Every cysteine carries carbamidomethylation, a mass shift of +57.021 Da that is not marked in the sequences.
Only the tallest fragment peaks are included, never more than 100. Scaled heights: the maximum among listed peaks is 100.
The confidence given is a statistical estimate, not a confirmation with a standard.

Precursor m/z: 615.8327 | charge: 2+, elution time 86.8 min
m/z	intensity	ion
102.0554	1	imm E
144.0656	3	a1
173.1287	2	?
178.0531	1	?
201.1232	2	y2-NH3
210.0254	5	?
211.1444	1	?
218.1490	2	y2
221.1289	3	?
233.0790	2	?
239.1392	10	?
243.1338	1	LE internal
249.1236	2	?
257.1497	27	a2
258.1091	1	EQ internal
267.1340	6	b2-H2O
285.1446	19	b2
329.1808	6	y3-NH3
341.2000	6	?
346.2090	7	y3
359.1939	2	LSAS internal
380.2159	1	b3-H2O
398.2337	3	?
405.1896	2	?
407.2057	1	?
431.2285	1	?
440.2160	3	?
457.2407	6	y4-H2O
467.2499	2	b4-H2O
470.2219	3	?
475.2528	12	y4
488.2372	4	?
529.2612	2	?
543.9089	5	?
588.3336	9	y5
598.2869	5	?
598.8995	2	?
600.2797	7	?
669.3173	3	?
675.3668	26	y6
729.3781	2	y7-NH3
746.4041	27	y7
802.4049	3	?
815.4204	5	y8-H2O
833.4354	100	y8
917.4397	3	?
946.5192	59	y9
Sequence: [+42.0106]-ELLSASLEQAK - 80%

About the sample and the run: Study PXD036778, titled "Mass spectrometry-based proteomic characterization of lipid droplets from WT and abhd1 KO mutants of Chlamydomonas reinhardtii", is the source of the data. Biological source: Chlamydomonas reinhardtii. Lipid droplets were isolated from nitrogen-starved Chlamydomonas reinhardtii wild type and two abhd1 insertional knockout mutants. Label-free proteomics compares the LD protein composition between the mutants and wild type, with three replicates each. Recorded for this sample: material: isolated lipid droplets; treatment: nitrogen starvation; genotype: wild type. Proteins were digested with trypsin. The experiment used Q Exactive HF as its mass spectrometer.